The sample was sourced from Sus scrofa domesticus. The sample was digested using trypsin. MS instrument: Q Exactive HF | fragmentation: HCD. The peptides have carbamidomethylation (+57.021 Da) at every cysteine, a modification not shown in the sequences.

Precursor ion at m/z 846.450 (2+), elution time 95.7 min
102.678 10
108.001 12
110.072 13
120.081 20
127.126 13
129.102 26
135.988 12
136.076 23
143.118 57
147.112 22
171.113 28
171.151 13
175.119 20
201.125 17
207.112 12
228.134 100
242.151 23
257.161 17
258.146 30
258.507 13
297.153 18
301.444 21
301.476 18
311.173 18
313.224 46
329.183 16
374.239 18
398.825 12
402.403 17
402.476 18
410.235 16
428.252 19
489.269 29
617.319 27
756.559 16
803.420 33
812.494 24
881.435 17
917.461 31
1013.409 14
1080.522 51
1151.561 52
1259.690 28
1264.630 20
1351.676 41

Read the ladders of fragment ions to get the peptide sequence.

Precursor (2+) at m/z 846.450: neutral mass 1690.885 Da.

y ladder from the C-terminus, baseline water + proton = 19.018:
y1 147.112: +128.094 = K
y3 374.239: +227.127 = a gap (could be A + R, or L/I + N, or Q + V, in either order)
y4 489.269: +115.030 = D
y5 617.319: +128.050 = Q
y7 803.420: +186.101 = a gap (could be S + V, in either order)
y8 917.461: +114.041 = N
y9 1080.522: +163.061 = Y
y10 1151.561: +71.039 = A
y11 1264.630: +113.069 = L/I
y12 1351.676: +87.046 = S
Delta (MH+ - last y): 340.22 = residues not identified by this step

Take a proton (1.007) as the start and read the b series from the N-terminus:
b2 171.113: +170.106 = a gap (could be A + V, or G + L/I, in either order)
b3 228.134: +57.021 = G
b5 428.252: +200.118 = a gap (could be L/I + S, or T + V, in either order)

b 228.134 plus y 1351.676 differs from the neutral mass plus two protons by 113.09 = L/I

Partial sequence: {170.106}GLSLAYN{186.101}QD{227.127}K. Mass does not tell L from I, so L stands for either.

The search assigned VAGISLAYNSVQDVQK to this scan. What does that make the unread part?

170.106: VA, 170.106 by calculation
186.101: SV, 186.100 by calculation
227.127: VQ, 227.127 by calculation
Whole peptide: calculated 1690.889 Da, measured 1690.885.

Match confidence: 0.99
Ions assigned:
y1-H2O	129.102
imm Y	136.076
a2	143.118
y1	147.112
b2	171.113
b3	228.134
y2-H2O	257.161
y2-NH3	258.146
y3	374.239
b5-H2O	410.235
b5	428.252
y4	489.269
y5	617.319
y7	803.420
y8	917.461
y9	1080.522
y10	1151.561
y11	1264.630
y12	1351.676